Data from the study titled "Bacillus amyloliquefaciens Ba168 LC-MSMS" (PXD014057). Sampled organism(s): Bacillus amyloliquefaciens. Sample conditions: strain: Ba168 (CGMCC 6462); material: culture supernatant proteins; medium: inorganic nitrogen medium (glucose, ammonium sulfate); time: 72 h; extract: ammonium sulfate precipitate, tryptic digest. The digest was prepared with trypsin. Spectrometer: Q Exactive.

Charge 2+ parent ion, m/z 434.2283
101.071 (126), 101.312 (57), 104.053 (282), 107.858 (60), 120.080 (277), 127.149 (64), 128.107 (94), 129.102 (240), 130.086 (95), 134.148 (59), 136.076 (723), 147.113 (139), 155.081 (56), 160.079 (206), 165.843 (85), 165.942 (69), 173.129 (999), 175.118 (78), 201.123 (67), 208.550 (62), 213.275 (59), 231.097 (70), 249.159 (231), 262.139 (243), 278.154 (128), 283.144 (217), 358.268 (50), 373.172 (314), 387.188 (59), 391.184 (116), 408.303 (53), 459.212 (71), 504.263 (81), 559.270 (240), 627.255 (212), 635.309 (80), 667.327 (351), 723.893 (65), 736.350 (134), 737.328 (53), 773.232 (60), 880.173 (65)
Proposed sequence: TVYIEDK
ID confidence: high
Chemical formula: C39H62N8O14
Calculated mass: 866.4385 Da
Error: +4.0 ppm
Bonds covered: 5 of 6
Observed mass: 866.442 Da
Order not fixed by the main ion series: T1-V2
Assignments: {"129.10": "y1-H2O", "130.09": "y1-NH3", "136.08": "immonium Y", "147.11": "y1", "173.13": "a2", "201.12": "b2", "262.14": "y2", "373.17": "y3-H2O", "391.18": "y3", "504.26": "y4", "667.33": "y5"}